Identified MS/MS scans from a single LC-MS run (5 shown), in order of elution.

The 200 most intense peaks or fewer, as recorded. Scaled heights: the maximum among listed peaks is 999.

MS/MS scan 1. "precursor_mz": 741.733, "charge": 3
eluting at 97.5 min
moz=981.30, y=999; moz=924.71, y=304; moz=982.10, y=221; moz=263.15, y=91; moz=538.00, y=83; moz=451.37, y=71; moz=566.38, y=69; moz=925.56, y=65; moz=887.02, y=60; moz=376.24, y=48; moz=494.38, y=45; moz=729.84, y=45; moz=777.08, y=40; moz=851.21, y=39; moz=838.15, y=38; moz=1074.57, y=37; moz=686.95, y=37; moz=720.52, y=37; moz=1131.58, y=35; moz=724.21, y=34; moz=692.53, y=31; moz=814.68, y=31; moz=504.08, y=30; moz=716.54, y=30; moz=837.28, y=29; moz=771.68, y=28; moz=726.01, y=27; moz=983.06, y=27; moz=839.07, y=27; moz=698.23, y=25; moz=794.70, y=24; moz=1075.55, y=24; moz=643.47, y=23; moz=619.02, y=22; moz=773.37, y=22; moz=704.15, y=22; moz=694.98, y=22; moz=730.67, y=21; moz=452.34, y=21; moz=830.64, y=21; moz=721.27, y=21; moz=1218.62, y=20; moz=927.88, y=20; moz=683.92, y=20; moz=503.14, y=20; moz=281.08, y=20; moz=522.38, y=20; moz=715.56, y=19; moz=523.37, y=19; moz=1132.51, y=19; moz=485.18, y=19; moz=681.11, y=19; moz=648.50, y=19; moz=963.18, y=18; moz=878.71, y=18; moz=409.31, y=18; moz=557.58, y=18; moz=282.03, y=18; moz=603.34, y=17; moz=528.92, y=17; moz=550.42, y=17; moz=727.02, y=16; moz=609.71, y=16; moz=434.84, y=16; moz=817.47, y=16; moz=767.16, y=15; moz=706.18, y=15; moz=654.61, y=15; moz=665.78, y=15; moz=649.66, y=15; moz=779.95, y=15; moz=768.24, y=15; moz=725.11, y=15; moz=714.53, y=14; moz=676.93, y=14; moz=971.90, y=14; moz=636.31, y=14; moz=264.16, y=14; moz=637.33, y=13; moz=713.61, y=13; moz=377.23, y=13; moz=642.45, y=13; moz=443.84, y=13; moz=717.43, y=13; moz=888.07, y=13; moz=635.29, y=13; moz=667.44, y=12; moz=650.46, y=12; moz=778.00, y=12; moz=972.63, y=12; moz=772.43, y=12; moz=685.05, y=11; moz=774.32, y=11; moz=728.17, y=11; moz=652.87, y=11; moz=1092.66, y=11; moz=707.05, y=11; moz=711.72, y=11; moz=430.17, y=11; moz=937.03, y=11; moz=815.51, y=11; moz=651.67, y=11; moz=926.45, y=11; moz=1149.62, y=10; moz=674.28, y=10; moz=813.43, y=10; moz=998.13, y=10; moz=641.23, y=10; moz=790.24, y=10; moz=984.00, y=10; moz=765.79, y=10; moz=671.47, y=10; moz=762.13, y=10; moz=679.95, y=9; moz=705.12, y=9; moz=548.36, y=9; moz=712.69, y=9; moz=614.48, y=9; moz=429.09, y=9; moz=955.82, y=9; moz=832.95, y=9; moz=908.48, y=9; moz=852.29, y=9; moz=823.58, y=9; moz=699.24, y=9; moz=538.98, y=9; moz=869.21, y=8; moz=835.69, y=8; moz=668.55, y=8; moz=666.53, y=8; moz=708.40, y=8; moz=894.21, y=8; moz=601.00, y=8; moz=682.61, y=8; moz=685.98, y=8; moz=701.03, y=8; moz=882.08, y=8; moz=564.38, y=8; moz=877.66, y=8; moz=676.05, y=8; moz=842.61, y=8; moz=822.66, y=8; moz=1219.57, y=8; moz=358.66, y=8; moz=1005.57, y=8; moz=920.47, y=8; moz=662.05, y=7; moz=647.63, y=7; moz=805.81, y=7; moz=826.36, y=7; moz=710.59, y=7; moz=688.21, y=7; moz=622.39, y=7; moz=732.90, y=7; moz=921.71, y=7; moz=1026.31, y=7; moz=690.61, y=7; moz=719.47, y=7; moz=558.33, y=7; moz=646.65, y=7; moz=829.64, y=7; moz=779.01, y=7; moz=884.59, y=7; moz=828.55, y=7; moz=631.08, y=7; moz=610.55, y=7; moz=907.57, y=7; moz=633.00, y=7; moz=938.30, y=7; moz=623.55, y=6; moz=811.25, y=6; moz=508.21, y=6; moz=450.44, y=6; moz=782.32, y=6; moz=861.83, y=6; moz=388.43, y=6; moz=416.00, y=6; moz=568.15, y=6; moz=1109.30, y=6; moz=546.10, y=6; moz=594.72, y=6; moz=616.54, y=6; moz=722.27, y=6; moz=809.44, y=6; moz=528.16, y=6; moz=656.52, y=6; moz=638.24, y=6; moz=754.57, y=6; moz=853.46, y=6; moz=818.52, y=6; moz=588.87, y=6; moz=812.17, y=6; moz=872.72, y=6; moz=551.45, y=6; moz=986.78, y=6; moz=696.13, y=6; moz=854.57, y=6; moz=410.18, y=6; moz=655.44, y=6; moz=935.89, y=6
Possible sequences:
#1 [TMTpro]-GGALLTSTSGPGFHLM[Oxidation]LPF (0.99)
Formula: C96[13C]7H160N22[15N]2O28S | Cleavages seen: 8 of 18 | Organism: Homo sapiens
Peaks accounted for: 263.15 is y2 +PF, 376.24 is y3 +L, 773.37 is y6 +HLM[Oxidation], 1074.57 is y9 +PGF, 1131.58 is y10 +G, 1218.62 is y11 +S, 716.54 is b5, 726.01 is b13(2+), 851.21 is b15(2+) +HL, 924.71 is b16(2+) +M[Oxidation], 981.30 is b17(2+) +L, 643.47 is b12-18(2+), 538.00 is y9(2+) or b9-18(2+), 377.23 is y3 13C, 717.43 is b5 13C, 774.32 is y6 13C, 1075.55 is y9 13C, 1132.51 is y10 13C, 1219.57 is y11 13C

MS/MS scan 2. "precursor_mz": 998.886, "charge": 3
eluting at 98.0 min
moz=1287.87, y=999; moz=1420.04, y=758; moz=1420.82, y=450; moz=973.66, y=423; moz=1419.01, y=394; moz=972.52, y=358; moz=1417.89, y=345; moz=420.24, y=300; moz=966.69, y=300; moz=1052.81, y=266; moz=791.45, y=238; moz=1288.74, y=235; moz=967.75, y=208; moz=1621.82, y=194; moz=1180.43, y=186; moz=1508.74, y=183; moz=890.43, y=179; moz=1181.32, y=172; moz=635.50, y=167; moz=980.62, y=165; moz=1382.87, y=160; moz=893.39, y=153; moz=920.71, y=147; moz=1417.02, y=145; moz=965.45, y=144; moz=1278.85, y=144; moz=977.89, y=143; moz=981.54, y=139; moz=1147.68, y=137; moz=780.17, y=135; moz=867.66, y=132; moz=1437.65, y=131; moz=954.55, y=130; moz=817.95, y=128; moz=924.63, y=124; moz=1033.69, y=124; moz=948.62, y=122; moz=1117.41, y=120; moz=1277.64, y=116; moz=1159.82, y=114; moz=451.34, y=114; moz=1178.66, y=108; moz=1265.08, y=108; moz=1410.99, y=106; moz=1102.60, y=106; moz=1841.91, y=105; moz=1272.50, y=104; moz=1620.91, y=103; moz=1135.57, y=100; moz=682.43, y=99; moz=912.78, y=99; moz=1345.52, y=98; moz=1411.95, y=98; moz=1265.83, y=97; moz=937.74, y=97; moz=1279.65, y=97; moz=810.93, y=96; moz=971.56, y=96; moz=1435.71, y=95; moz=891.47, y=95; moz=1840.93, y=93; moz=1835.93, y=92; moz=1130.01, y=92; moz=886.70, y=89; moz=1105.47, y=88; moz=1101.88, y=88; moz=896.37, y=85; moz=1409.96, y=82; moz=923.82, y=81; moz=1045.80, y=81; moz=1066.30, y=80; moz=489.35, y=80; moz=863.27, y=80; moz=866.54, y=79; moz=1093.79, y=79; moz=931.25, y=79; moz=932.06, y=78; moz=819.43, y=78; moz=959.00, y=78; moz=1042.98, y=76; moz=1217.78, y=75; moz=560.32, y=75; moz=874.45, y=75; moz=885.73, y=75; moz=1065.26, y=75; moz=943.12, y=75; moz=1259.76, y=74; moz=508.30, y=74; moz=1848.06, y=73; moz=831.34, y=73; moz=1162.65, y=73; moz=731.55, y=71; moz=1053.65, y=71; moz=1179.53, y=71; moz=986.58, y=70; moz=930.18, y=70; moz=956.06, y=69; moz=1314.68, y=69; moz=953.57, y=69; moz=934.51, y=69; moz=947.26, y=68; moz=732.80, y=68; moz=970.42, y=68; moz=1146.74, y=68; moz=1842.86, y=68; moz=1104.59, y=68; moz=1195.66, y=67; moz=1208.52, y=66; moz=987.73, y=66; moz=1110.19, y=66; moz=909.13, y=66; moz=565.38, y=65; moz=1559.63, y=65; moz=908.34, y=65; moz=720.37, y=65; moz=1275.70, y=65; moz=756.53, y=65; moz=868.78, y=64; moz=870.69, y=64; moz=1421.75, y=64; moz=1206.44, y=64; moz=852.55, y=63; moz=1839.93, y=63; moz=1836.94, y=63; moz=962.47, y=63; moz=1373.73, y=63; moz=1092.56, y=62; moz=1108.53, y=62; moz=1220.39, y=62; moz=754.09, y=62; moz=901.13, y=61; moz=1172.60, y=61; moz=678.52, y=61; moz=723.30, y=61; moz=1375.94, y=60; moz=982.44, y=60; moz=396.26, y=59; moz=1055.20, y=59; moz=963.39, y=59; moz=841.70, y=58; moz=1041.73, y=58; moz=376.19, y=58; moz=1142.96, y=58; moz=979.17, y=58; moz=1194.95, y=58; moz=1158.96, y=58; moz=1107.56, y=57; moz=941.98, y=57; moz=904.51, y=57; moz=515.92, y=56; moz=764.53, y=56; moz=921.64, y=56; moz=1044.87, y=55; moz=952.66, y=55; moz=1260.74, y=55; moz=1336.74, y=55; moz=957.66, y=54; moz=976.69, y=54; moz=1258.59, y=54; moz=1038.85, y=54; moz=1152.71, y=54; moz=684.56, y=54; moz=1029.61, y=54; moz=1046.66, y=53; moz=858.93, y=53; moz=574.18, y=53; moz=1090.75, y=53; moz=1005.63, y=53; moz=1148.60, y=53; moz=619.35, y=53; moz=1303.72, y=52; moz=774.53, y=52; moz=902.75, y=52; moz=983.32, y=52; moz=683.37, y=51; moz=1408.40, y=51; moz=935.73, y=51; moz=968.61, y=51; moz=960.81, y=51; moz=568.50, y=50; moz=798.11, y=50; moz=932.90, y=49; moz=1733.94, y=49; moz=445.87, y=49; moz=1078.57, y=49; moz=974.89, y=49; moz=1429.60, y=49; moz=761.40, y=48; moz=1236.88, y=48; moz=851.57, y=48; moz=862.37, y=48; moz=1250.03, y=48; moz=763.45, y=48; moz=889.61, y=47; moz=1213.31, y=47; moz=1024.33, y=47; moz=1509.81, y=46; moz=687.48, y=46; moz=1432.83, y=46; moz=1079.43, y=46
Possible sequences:
#1 [TMTpro]-N[Deamidated]GQWVGTVLLNAC[Carbamidomethyl]EIIERPSK[TMTpro] via the M+1 peak (0.90)
Formula: C120[13C]14H219N31[15N]4O39S | Cleavages seen: 13 of 20 | Organism: Homo sapiens
Peaks accounted for: 451.34 is y1 +K[TMTpro], 635.50 is y3 +PS, 920.71 is y5 +ER, 1033.69 is y6 +I, 1146.74 is y7 +I, 1275.70 is y8 +E, 1435.71 is y9 +C[Carbamidomethyl], 1620.91 is y11 +NA, 810.93 is y11(2+), 1733.94 is y12 +L, 867.66 is y12(2+), 973.66 is y14(2+) +VL, 1052.81 is y16(2+) +GT, 1287.87 is y20(2+), 420.24 is b1 +[TMTpro]-N[Deamidated], 890.43 is b5, 1147.68 is b8 +GTV, 1373.73 is b10 +LL, 780.17 is b12(2+) +NA, 1848.06 is b14 +C[Carbamidomethyl]E, 1180.43 is b18(2+), 1272.50 is b20(2+) +PS, 1417.89 is y9-18, 1278.85 is y20-18(2+), 791.45 is y4 or b4, 891.47 is b5 13C, 921.64 is y5 13C, 1148.60 is b8 13C

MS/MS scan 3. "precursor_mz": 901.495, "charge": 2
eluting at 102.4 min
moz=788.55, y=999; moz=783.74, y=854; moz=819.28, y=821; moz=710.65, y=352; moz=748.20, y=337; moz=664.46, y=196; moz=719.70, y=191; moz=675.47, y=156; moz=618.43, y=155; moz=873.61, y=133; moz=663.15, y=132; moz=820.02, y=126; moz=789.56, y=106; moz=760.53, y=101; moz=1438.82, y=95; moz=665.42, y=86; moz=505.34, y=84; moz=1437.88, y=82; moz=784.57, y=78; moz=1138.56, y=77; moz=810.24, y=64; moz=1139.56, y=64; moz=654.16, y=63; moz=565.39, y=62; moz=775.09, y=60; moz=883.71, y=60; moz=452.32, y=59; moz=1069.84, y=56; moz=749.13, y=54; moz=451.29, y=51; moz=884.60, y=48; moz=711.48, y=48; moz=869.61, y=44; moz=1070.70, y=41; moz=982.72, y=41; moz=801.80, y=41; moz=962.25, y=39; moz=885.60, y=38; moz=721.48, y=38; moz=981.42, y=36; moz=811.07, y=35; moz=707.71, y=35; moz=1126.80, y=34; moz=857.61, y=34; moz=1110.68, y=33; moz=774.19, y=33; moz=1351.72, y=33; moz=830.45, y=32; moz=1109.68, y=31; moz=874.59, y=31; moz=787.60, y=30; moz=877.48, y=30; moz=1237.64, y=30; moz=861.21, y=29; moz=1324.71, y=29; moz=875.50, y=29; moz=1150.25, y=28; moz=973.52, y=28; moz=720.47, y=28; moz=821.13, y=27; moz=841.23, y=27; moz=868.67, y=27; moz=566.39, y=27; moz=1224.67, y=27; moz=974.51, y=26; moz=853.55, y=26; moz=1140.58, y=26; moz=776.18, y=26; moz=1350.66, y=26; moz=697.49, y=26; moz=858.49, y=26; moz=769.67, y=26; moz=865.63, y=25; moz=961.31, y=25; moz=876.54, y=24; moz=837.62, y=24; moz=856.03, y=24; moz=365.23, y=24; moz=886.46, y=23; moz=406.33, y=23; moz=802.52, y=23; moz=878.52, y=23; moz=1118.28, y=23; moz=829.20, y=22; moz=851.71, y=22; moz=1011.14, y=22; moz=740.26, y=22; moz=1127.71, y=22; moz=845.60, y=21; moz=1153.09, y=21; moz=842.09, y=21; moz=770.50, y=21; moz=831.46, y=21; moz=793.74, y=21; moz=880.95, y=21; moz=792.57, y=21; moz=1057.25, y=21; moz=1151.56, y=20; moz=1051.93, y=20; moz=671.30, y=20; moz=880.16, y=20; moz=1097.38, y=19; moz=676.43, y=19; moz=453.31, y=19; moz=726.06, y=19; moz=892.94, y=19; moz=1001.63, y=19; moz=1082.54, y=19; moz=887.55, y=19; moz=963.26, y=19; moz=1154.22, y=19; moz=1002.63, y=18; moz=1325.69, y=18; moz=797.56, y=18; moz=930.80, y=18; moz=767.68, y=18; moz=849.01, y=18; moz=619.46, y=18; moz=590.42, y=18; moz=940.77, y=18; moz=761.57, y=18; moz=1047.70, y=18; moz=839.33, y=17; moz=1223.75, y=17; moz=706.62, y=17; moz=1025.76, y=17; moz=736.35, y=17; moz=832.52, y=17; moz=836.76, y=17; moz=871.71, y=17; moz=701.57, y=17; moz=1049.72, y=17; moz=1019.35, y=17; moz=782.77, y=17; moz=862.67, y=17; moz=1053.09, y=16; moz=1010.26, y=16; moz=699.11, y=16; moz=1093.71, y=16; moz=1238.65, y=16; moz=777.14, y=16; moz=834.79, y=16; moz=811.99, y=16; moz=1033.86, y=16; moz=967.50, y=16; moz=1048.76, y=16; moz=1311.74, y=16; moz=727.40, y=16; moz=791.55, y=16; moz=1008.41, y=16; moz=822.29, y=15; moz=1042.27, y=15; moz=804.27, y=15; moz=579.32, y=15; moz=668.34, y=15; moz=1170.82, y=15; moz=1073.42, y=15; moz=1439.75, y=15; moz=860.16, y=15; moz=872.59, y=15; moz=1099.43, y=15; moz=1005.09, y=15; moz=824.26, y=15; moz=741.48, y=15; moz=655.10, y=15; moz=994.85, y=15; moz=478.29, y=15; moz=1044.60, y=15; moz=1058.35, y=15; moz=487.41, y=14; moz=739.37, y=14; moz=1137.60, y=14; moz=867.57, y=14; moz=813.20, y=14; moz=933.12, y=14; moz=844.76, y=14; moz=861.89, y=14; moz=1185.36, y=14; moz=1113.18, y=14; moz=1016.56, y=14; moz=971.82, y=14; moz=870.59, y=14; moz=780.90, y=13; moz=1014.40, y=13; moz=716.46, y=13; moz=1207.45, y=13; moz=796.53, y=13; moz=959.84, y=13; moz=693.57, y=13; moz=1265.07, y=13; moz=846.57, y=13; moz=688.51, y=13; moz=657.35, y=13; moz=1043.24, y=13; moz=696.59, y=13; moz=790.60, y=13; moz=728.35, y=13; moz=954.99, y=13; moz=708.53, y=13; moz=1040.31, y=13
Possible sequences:
#1 [TMTpro]-FLVGPYQNTIGAAF (0.90)
Formula: C80[13C]7H129N17[15N]2O22 | Cleavages seen: 7 of 13 | Organism: Homo sapiens
Peaks accounted for: 365.23 is y4, 1138.56 is y11, 1237.64 is y12 +V, 1350.66 is y13 +L, 452.32 is b1 +[TMTpro]-F, 565.39 is b2 +L, 664.46 is b3 +V, 721.48 is b4 +G, 1109.68 is b7 +PYQ, 1324.71 is b9 +NT, 1437.88 is b10 +I, 675.47 is y7-18, 453.31 is b1 13C, 566.39 is b2 13C, 665.42 is b3 13C, 676.43 is y7-18 13C, 1139.56 is y11 13C, 1238.65 is y12 13C, 1325.69 is b9 13C

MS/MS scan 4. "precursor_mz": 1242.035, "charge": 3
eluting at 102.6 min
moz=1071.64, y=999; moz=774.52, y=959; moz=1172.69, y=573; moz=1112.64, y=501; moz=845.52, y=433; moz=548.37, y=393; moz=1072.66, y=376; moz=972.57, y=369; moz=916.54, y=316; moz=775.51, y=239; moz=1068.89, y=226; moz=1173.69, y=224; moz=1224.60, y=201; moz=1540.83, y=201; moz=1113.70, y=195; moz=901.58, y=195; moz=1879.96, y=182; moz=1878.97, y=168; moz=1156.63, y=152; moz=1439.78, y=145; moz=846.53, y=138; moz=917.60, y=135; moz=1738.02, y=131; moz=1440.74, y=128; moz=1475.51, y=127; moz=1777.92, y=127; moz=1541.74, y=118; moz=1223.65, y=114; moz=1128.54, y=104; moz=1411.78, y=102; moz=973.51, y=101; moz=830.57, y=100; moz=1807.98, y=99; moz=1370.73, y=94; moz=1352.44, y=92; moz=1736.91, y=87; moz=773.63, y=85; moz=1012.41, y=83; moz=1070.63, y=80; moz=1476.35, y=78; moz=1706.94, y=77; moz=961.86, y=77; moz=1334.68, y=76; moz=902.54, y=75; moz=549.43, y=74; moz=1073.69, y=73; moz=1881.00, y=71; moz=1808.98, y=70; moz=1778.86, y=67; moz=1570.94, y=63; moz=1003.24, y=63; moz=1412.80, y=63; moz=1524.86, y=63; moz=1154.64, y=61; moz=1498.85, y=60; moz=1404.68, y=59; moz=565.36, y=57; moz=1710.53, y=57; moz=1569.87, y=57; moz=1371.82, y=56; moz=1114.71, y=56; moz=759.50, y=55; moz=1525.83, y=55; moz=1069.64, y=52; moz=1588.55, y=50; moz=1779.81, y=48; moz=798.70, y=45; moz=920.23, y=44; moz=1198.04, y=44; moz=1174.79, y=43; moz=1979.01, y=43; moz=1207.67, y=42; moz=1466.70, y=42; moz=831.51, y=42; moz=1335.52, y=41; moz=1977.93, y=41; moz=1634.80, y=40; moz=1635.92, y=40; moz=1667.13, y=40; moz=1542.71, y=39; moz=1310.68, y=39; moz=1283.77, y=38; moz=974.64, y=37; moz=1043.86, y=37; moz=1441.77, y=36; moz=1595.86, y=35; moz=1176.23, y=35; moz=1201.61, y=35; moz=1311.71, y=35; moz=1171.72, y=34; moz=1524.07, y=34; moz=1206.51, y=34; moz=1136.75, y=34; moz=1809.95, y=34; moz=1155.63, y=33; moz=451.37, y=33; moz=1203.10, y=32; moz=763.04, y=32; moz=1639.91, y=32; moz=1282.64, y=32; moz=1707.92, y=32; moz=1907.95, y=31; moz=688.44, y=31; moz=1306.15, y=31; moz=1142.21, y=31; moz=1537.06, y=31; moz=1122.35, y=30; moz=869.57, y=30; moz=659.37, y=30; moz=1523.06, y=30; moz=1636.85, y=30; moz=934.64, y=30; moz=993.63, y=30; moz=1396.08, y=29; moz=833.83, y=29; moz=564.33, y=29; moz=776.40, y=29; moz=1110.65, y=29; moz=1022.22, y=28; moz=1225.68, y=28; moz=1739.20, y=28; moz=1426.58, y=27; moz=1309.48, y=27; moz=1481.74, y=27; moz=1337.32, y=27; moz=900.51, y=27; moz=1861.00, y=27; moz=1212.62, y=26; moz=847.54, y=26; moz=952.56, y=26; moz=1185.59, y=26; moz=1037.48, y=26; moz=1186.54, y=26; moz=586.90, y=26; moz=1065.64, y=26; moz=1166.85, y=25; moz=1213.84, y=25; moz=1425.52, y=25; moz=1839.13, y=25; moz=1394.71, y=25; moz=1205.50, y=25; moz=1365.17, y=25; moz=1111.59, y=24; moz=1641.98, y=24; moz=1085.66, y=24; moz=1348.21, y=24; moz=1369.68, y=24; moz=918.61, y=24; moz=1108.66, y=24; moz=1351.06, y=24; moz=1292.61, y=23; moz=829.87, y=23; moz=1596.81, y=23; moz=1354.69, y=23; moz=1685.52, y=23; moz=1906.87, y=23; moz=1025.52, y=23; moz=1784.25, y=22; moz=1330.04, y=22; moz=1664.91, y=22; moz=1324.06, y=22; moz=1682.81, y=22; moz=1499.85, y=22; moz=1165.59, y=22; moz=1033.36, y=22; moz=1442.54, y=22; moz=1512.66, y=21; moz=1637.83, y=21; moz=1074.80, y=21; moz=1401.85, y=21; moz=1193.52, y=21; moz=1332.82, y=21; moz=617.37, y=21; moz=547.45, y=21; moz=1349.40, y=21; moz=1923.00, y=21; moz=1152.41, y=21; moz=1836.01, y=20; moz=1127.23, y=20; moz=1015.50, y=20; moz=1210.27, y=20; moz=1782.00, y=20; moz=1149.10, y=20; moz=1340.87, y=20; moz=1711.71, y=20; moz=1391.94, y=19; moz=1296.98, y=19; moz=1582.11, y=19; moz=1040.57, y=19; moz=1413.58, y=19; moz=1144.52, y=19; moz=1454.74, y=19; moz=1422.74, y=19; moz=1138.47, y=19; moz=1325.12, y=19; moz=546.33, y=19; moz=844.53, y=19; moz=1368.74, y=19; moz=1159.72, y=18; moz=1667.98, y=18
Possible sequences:
#1 [TMTpro]-AVAAAAAAAVTPAAIAAATTTLAQEEPVAAPEPK[TMTpro] via the M+1 peak (0.99)
Formula: C153[13C]14H278N38[15N]4O52 | Cleavages seen: 23 of 33 | Organism: Homo sapiens
Peaks accounted for: 548.37 is y2 +PK[TMTpro], 774.52 is y4 +PE, 845.52 is y5 +A, 916.54 is y6 +A, 1112.64 is y8 +PV, 1370.73 is y10 +EE, 1498.85 is y11 +Q, 1569.87 is y12 +A, 1156.63 is y20(2+), 546.33 is b3 +[TMTpro]-AVA, 617.37 is b4 +A, 688.44 is b5 +A, 759.50 is b6 +A, 830.57 is b7 +A, 901.58 is b8 +A, 972.57 is b9 +A, 1071.64 is b10 +V, 1172.69 is b11 +T, 1340.87 is b13 +PA, 1524.86 is b15 +AI, 1595.86 is b16 +A, 1738.02 is b18 +AA, 1839.13 is b19 +T, 1439.78 is b29(2+), 1475.51 is b30(2+) +A, 659.37 is y3-18, 1223.65 is y9-18, 1224.60 is y9-17, 1154.64 is b11-18, 1068.89 is b22-18(2+), 1411.78 is b14 or y26(2+), 549.43 is y2 13C, 775.51 is y4 13C, 831.51 is b7 13C, 846.53 is y5 13C, 902.54 is b8 13C, 917.60 is y6 13C, 973.51 is b9 13C, 1072.66 is b10 13C, 1113.70 is y8 13C, 1155.63 is b11-18 13C, 1173.69 is b11 13C, 1225.68 is y9-17 13C, 1371.82 is y10 13C, 1499.85 is y11 13C, 1525.83 is b15 13C, 1570.94 is y12 13C, 1596.81 is b16 13C, 1739.20 is b18 13C

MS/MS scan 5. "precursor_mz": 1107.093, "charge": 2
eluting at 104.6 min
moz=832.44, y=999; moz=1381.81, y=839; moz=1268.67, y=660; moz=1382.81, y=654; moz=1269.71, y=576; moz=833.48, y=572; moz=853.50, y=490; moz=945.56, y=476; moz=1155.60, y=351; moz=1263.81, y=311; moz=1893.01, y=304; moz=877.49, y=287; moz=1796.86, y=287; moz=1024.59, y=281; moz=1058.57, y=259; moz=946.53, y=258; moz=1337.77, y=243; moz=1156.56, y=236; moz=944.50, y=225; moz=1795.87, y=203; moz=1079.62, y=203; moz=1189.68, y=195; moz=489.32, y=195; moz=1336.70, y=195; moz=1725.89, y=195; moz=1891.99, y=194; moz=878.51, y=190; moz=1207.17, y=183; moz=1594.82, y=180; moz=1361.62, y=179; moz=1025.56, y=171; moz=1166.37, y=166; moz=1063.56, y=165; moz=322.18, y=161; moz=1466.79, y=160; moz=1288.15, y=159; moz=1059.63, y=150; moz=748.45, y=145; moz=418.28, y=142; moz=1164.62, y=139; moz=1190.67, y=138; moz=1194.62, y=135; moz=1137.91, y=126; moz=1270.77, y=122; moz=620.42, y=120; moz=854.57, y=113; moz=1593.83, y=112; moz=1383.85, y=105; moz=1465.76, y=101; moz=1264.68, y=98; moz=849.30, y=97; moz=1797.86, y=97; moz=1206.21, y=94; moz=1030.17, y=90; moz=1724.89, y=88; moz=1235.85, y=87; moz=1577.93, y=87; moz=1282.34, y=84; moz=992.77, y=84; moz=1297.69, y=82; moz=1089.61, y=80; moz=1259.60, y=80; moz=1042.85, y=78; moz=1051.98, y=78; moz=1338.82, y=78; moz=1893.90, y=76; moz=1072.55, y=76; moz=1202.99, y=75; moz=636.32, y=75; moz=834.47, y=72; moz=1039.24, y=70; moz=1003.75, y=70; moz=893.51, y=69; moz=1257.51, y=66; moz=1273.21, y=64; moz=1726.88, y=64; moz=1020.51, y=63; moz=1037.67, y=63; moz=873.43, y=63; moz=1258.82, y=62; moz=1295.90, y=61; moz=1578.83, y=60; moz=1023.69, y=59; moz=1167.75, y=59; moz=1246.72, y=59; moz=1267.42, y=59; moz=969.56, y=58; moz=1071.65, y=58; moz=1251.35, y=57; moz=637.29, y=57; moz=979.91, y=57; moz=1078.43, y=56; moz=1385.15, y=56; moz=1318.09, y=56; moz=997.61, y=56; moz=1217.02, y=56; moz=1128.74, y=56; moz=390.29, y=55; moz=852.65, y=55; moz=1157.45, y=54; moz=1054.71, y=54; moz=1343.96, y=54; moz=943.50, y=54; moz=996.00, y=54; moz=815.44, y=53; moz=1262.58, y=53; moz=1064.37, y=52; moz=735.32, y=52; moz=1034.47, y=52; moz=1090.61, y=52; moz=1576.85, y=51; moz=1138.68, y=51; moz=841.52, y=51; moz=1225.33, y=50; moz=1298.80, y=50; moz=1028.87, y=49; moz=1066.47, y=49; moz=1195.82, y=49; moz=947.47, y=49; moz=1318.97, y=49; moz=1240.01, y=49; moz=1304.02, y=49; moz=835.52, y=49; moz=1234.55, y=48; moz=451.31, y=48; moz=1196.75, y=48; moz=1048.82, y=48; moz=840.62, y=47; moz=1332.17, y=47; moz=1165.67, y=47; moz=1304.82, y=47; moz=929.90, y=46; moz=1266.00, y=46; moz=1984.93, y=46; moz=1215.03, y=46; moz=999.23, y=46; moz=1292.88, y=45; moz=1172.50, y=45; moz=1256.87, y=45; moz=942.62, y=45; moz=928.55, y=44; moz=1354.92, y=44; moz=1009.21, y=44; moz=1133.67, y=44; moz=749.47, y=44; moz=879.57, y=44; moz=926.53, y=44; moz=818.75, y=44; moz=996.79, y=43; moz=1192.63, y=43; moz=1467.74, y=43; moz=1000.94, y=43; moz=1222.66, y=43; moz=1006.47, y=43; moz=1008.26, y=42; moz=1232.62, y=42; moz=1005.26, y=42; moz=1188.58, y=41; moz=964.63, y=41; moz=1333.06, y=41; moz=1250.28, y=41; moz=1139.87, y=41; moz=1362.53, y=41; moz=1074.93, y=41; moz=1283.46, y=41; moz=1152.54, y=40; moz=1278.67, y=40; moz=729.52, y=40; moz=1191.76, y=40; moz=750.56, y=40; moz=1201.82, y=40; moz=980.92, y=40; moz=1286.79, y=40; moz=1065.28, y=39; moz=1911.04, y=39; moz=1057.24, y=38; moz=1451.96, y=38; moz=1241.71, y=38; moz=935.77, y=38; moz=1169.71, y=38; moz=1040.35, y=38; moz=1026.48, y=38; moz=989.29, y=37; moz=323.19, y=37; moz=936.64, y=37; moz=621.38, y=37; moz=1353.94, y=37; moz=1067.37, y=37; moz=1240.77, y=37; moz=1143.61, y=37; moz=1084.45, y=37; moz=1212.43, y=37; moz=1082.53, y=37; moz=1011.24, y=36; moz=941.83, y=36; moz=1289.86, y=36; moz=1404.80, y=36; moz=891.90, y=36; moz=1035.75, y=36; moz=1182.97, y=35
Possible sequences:
#1 [TMTpro]-LAMQEFMILPVGAAN[Deamidated]FR (0.98)
Formula: C95[13C]7H162N22[15N]2O26S2 | Cleavages seen: 12 of 16 | Organism: Homo sapiens
Peaks accounted for: 322.18 is y2 +FR, 636.32 is y6, 735.32 is y7 +V, 832.44 is y8 +P, 945.56 is y9 +L, 1058.57 is y10 +I, 1189.68 is y11 +M, 1336.70 is y12 +F, 1465.76 is y13 +E, 1593.83 is y14 +Q, 1724.89 is y15 +M, 1795.87 is y16 +A, 418.28 is b1 +[TMTpro]-L, 489.32 is b2 +A, 620.42 is b3 +M, 748.45 is b4 +Q, 877.49 is b5 +E, 1024.59 is b6 +F, 1155.60 is b7 +M, 1268.67 is b8 +I, 1381.81 is b9 +L, 1577.93 is b11 +PV, 1891.99 is b15, 815.44 is y8-17, 1006.47 is b6-18, 390.29 is a1, 621.38 is b3 13C, 749.47 is b4 13C, 833.48 is y8 13C, 878.51 is b5 13C, 946.53 is y9 13C, 1025.56 is b6 13C, 1059.63 is y10 13C, 1156.56 is b7 13C, 1190.67 is y11 13C, 1269.71 is b8 13C, 1382.81 is b9 13C, 1578.83 is b11 13C

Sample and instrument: Sample from Homo sapiens. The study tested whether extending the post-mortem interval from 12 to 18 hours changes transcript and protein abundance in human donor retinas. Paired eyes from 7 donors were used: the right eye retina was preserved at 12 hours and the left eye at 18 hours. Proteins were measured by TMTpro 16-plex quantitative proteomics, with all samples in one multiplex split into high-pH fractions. The sample: material: retina (macular punch inferior to fovea); mixed in multiplex: post-mortem interval 12 h and 18 h, 7 donors; fraction: high pH fraction 32% acetonitrile. Proteolysis: trypsin. Instrument = Orbitrap Eclipse; fragmentation = CID. MS2 resolution: low (0.5 m/z tolerance).